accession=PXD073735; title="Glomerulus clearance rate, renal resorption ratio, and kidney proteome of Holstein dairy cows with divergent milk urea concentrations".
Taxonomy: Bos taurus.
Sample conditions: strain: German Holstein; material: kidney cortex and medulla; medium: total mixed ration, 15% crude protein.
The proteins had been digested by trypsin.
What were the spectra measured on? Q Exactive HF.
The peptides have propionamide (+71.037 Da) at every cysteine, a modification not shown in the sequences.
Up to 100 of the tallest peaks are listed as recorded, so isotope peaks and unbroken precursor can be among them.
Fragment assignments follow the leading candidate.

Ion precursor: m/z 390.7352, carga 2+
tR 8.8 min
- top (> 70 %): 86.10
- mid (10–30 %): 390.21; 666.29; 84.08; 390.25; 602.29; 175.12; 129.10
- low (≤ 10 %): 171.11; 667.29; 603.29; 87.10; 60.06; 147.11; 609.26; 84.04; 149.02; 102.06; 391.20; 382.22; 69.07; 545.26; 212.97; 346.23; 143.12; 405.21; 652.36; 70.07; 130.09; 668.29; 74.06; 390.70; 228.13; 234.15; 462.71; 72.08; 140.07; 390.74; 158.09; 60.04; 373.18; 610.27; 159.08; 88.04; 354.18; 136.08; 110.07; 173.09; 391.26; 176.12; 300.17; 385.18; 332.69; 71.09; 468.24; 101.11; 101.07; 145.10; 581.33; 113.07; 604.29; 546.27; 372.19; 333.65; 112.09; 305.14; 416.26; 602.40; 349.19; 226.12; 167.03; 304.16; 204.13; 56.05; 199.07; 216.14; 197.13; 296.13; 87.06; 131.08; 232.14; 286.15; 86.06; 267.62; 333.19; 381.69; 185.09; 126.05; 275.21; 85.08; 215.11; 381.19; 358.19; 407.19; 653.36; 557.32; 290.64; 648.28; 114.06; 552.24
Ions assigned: y1+ (147.11) | y2+ (234.15) | y4+ (468.24) | y5+ (581.33) | y6+ (652.36) | y1-H2O+ (129.10) | y1-NH3+ (130.09) | a1+ (101.11) | p-NH3++ (382.22) | p++ (390.74) | AS-CO internal (131.08) | AS internal (159.08) | imm. S (60.04) | imm. K-NH3 (84.08) | imm. L/I (86.10) | imm. Y (136.08) | imm. K-NH3 isotope (85.08) | imm. L/I isotope (87.10) | y6+ isotope (653.36)
Best hit: KAIYASK [tentative, 50%]; alternatively KALYASK [tentative, 50%]